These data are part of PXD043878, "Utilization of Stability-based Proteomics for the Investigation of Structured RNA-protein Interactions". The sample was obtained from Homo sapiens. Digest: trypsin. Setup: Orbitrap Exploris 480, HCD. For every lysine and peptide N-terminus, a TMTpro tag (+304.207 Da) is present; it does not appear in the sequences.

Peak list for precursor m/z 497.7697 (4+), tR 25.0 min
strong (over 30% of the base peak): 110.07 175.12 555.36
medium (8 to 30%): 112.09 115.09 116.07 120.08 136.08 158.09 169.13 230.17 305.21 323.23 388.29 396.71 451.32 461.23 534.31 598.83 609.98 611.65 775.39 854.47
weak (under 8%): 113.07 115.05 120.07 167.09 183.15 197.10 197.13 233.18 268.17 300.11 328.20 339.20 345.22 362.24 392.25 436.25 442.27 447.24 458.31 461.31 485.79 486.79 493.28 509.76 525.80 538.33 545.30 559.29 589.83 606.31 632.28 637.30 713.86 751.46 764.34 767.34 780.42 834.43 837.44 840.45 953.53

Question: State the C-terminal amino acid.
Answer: R, that is, arginine.

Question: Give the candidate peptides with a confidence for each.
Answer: TRDDEPVCGRPLGIR (99%)

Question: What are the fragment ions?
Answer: 112.09: imm R-NH3; 158.09: y1-NH3; 169.13: internal-PV-CO; 175.12: y1; 197.13: internal-PV; 268.17: internal-PLG; 305.21: intact tag; 328.20: y3-NH3; 339.20: b3++; 345.22: y3; 396.71: b4++; 436.25: y8++; 458.31: y4; 461.23: b5++; 485.79: y9++; 509.76: b6++; 525.80: y10-NH3++; 534.31: y10++; 538.33: y5-NH3; 555.36: y5; 559.29: b7++; 589.83: y11-H2O++; 598.83: y11++; 713.86: y13++; 751.46: y7-NH3; 775.39: b4-NH3; 854.47: y8-NH3; 953.53: y9-NH3